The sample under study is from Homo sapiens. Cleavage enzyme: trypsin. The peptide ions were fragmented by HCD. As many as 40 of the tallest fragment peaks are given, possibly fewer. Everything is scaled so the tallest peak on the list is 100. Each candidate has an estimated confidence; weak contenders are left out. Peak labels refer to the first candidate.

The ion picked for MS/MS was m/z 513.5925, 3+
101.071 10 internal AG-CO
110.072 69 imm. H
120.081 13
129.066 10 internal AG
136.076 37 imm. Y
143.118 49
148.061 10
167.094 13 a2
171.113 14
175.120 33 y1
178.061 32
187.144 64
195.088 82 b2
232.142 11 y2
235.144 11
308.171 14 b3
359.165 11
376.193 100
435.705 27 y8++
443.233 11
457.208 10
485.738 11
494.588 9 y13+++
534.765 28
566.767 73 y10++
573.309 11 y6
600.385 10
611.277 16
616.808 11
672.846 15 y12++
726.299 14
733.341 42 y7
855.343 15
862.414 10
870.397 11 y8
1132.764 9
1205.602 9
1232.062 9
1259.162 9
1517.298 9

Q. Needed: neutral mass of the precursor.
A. (m/z − 1.00728) × 3 = 1537.756 Da.

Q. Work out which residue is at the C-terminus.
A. Residue: arginine (R).

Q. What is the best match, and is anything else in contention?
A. GHIVYVHC[+57.0215]NAGVGR, probability 0.99